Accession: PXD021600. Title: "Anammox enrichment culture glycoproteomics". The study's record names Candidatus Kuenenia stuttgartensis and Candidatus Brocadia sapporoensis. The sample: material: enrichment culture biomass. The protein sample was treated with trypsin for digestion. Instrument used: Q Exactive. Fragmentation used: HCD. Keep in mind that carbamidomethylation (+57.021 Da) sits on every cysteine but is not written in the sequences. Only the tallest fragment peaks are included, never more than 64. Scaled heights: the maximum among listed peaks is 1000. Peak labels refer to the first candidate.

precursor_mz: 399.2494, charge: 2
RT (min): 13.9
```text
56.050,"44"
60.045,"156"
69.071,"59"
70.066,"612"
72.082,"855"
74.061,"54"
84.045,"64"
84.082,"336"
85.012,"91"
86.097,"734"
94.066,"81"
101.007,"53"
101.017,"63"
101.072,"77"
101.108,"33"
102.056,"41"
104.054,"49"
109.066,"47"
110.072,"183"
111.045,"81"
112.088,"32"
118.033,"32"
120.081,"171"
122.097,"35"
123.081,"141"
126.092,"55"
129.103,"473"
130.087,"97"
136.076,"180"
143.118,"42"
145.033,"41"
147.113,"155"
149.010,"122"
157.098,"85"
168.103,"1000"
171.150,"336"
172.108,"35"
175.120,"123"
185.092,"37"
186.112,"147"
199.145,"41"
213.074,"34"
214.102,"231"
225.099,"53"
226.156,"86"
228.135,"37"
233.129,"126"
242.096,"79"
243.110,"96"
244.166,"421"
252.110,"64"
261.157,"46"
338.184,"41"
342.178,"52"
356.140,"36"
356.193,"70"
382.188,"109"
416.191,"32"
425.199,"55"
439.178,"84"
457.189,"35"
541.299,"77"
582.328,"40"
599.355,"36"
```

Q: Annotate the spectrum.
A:
| m/z | ion |
|---|---|
| 147.113 | y1 +K |
| 244.166 | y2 +P |
| 599.355 | y5 +QNI |
| 199.145 | b2 +VV |
| 129.103 | y1-H2O |
| 130.087 | y1-NH3 |
| 226.156 | y2-H2O |
| 582.328 | y5-NH3 |
| 171.150 | a2 |
| 342.178 | int VQN |
| 356.193 | int QNI |
| 70.066 | immonium P |
| 72.082 | immonium V |
| 84.045 | immonium Q-NH3 |
| 84.082 | immonium K-NH3 |
| 86.097 | immonium L/I |
| 101.072 | immonium Q |
| 101.108 | immonium K |

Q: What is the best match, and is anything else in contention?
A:
1) VVQNIPK (confidence 0.85)